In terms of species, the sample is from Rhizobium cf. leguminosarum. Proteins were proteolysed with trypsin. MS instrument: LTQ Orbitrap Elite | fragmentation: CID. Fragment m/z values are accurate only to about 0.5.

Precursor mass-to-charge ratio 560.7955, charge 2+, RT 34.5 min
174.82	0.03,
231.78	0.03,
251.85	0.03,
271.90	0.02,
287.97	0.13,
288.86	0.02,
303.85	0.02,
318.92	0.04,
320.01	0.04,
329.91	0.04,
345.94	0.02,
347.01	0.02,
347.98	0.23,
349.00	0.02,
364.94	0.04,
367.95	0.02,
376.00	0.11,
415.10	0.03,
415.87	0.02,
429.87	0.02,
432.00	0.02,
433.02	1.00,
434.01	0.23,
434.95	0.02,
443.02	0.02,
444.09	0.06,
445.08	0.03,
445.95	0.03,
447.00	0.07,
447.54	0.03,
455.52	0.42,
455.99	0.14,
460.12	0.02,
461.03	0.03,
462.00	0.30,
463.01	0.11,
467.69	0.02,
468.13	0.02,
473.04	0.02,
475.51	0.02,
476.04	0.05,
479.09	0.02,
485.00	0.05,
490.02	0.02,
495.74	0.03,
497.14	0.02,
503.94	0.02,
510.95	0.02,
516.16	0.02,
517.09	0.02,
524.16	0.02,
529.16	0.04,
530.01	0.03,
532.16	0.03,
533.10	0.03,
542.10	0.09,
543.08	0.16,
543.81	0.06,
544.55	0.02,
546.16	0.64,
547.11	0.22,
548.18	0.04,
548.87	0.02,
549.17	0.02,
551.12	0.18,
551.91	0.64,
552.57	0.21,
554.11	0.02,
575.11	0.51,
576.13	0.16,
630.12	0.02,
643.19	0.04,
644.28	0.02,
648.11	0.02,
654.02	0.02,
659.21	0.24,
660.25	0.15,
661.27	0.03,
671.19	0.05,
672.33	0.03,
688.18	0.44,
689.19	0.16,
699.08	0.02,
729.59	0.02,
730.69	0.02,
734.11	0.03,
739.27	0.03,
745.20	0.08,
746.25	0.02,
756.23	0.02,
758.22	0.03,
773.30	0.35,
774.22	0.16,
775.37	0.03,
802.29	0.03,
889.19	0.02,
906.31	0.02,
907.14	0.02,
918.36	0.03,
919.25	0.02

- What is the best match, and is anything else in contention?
  [-17.0265]-QVHNLIGGSGR - 99%

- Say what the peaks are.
  433.02: y5; 546.16: y6; 551.91: precursor-H2O++; 575.11: b5; 688.18: b6; 455.52: y9++; 773.30: y8; 462.00: b4; 659.21: y7; 347.98: b3; 547.11: y6 iso1; 552.57: precursor-NH3++; 774.22: y8 iso1; 576.13: b5 iso1; 689.19: b6 iso1; 287.97: b5++; 463.01: b4 iso1; 376.00: y4; 745.20: b7; 444.09: b4-H2O; 671.19: b6-NH3; 320.01: a3; 318.92: y3; 802.29: b8; 415.10: y5-H2O; 746.25: b7 iso1; 756.23: y8-NH3; 889.19: b9

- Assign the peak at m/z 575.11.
  m/z 575.11 is assigned as b5, that is, the first 5 residues (QVHNL), charge 1+.

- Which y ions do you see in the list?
  y3, y4, y5, y6, y7, y8 and y9.

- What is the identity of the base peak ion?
  Assignment for m/z 433.02: y5, i.e. the last 5 residues (GGSGR), charge 1+.

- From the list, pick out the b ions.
  b3, b4, b5, b6, b7, b8 and b9.